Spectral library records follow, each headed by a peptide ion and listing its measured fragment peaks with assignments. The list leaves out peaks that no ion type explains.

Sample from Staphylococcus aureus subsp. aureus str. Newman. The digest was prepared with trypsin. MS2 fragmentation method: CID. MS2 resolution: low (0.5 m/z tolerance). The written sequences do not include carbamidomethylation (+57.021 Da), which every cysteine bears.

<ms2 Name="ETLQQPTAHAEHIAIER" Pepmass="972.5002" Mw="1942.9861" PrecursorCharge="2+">
<x>1771.0 1770.0 1751.9 1457.7 1456.8 1345.8 1344.7 1328.8 1327.7 1188.6 1146.7 1076.6 1075.7 1006.5 988.6 963.7 939.6 938.6 920.5 908.2 857.6 792.3 739.5 738.5 728.2 680.4 673.0 601.5 582.4 489.4 488.4</x>
<i>5 6 6 3 13 40 99 3 8 3 13 9 24 5 7 100 8 15 7 8 15 17 7 17 21 3 17 8 5 4 15</i>
<ann>"b16 M+1" "b16" "b16-H2O" "b13 M+1" "b13" "y12 M+1" "y12" "y12-NH3 M+1" "y12-NH3" "b11-H2O" "y10" "y9 M+1" "y9" "b9" "b9-H2O" "prec-H2O++" "y8 M+1" "y8" "y8-H2O" "y16++" "y15++" "y14-H2O++" "y6 M+1" "y6" "y13-H2O++" "b6-NH3" "y12++" "y5" "b5-H2O" "y4 M+1" "y4"</ann>
</ms2>
Probability correct: 99%

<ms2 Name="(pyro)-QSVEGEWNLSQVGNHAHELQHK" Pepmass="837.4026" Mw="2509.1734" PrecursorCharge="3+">
<x>1170.7 1042.8 1027.5 1026.5 1014.4 949.7 856.7 799.6 791.5 771.6 743.1 738.7 699.6 695.6 654.5 635.6 613.3 585.8 484.3 427.2</x>
<i>8 72 5 16 17 100 42 31 5 9 52 16 10 15 4 10 8 14 4 5</i>
<ann>"y10" "y18++" "b9 M+1" "b9" "y17++" "y16++" "y15++" "y14++" "y6" "y20+++" "y13++" "y19+++" "y12++ or b13++" "y18+++" "y5" "y11++" "b6" "y10++" "b5" "b4"</ann>
</ms2>
Probability correct: 99%

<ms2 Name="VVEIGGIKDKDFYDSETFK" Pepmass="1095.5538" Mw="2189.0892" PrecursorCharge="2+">
<x>1797.0 1795.9 1751.0 1750.1 1692.9 1666.9 1580.8 1579.9 1523.8 1522.8 1464.9 1395.8 1394.7 1301.7 1280.7 1279.7 1155.7 1154.7 1152.6 1151.6 1133.4 1086.7 1046.4 1040.7 1039.8 1037.6 1036.6 1022.8 996.8 949.2 932.3 912.6 911.6 893.6 889.5 875.6 726.5 668.5 612.4 611.3 593.4 555.5 395.4 328.3</x>
<i>12 17 19 33 8 9 66 100 36 41 9 29 39 10 16 38 22 38 21 26 7 33 21 8 13 24 43 31 30 21 96 20 31 9 22 58 25 12 21 63 12 18 14 13</i>
<ann>"b16 M+1" "b16" "y15 M+1" "y15" "y14" "b15" "b14 M+1" "b14" "y12 M+1" "y12" "b13" "y11 M+1" "y11" "b12" "y10 M+1" "y10" "b11 M+1" "b11" "y9 M+1" "y9" "y9-H2O" "prec-H2O++" "y18++" "b10 M+1" "b10" "y8 M+1" "y8" "b18++" "y17++" "b17++" "y16++" "b9 M+1" "b9" "b9-H2O" "y7" "y15++" "y6" "b7" "y5 M+1" "y5" "y5-H2O" "b6" "y3" "b3"</ann>
</ms2>
Probability correct: 99%

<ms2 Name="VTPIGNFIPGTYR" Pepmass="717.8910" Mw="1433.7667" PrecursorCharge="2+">
<x>1234.7 1024.6 967.5 853.5 842.5 825.4 824.5 708.9 707.6 706.4 617.9 593.3</x>
<i>4 7 6 4 12 7 3 9 2 7 100 27</i>
<ann>"y11" "y9" "y8" "y7" "b8" "b8-NH3" "b8-H2O" "prec-H2O++" "y6 M+1" "y6" "y11++" "y5"</ann>
</ms2>
Probability correct: 99%